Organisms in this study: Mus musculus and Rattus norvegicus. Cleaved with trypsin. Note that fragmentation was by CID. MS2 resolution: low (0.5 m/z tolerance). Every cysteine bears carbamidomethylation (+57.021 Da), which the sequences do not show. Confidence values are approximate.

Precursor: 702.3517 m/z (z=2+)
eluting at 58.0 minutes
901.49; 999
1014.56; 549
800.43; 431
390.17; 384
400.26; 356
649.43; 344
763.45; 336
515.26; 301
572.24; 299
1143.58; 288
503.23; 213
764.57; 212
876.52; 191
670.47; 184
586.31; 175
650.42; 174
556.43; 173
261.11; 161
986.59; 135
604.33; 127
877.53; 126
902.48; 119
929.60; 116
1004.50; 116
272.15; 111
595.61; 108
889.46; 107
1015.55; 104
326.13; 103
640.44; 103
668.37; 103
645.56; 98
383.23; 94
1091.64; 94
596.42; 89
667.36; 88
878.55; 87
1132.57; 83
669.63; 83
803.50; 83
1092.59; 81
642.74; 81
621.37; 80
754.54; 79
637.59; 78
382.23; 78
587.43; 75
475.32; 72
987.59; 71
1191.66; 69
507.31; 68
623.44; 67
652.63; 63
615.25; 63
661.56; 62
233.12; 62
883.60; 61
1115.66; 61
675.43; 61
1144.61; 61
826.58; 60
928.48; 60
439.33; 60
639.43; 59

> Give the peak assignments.
233.12 a2
261.11 b2
272.15 y2
382.23 y3-H2O
383.23 y3-NH3
390.17 b3
400.26 y3
475.32 a4
503.23 b4
515.26 y4
572.24 y9^2
586.31 b5-H2O
587.43 b5-H2O iso1
604.33 b5
675.43 a6
800.43 y6
883.60 y7-H2O
889.46 b7
901.49 y7
902.48 y7 iso1
1004.50 b8
1014.56 y8
1015.55 y8 iso1
1115.66 b9-NH3
1132.57 b9
1143.58 y9
1144.61 y9 iso1

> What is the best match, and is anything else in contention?
M[Oxidation]LEITVWDQPR
Est. probability: 99%

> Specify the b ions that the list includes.
b2, b3, b4, b5, b7, b8 and b9.

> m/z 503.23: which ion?
m/z 503.23 = b4; the first 4 residues (MLEI), charge 1+.

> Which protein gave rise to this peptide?
Regulating synaptic membrane exocytosis protein 1 (Rims1, Q99NE5, Mus musculus), residues 662 to 672 (not unique: other genes encoding it, 1).

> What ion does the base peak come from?
m/z 901.49 represents y7, namely the last 7 residues (TVWDQPR), charge 1+.